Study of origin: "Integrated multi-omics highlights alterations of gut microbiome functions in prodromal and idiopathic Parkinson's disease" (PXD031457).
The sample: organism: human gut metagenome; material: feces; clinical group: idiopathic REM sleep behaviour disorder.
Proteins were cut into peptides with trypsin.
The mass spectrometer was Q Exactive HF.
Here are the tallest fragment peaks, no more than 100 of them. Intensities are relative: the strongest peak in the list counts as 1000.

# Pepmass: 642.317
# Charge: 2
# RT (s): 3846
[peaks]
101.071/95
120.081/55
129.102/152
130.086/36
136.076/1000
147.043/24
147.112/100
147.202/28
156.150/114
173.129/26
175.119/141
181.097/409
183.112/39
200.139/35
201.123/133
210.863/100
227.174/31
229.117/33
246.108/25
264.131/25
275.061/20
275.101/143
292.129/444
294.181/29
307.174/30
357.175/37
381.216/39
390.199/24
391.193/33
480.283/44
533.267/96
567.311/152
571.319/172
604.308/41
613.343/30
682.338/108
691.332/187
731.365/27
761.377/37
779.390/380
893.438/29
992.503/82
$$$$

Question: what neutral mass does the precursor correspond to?
Using (m/z − 1.00728) × 2, the mass is 1282.619 Da.

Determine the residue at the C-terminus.
Residue: lysine (K).

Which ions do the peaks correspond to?
imm Q = 101.071 | imm F = 120.081 | y(1)-H2O = 129.102 | y(1)-NH3 = 130.086 | imm Y = 136.076 | y(1) = 147.112 | a(2) = 264.131 | b(2)-NH3 = 275.101 | b(2) = 292.129 | y(2) = 294.181 | y(3) = 381.216 | y(7) 2+ = 390.199 | b(3) = 391.193 | y(4) = 480.283 | y(5) = 567.311 | y(6) = 682.338 | y(7)-H2O = 761.377 | y(7) = 779.390 | y(8) = 893.438 | y(9) = 992.503

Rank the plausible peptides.
YQVNPN(deam)SVSFK (prob. 99%)

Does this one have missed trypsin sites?
No.